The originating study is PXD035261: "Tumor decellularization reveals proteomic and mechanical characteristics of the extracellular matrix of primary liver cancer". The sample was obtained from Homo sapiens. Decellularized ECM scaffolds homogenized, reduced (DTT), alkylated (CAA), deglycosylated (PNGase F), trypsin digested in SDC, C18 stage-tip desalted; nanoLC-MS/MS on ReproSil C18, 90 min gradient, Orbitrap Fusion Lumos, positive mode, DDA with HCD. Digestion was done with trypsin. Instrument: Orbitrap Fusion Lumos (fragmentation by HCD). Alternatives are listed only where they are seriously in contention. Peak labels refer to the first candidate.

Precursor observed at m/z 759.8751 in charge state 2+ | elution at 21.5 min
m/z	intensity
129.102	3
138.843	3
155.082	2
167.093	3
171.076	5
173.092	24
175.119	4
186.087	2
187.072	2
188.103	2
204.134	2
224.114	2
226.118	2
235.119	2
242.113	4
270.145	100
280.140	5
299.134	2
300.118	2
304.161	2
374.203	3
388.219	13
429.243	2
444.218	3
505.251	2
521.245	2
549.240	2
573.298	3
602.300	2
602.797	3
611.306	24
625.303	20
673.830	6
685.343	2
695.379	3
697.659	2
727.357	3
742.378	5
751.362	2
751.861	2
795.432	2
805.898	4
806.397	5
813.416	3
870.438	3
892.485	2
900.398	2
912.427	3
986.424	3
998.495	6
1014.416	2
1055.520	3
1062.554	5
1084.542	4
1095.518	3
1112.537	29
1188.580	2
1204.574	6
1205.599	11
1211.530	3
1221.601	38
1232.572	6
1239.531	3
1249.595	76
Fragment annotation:
y2 +PG	173.092
y3 +P	270.145
y6 +GGH	521.245
y14	1204.574
y14++	602.797
b4	444.218
b8	742.378
b9 +A	813.416
b10 +G	870.438
b11 +Q	998.495
b12 +G	1055.520
b13 +G	1112.537
b14 +H	1249.595
b14++	625.303
b15++ +P	673.830
y2-H2O	155.082
b13-NH3	1095.518
b14-NH3	1232.572
a13	1084.542
a14	1221.601
precursor-NH3++	751.362
internal-GQ	186.087
internal-HP	235.119
precursor-NH3++ 13C	751.861
Likeliest peptide: RGTELGGAAGQGGHPPG - confident
Elemental formula: C62H99N23O22 | Theoretical neutral mass: 1517.7335 Da | Precursor mass error: +1.4 ppm | Intensity explained: 70% | Bond coverage: 10 of 16 | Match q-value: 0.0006 | Protein: EMILIN-1 (EMILIN1, Q9Y6C2) | Protein's organism: Homo sapiens | Peptide ends: one end was not made by the enzyme | Stretches of unproven order: R1-T3, L5-A8, P16-G17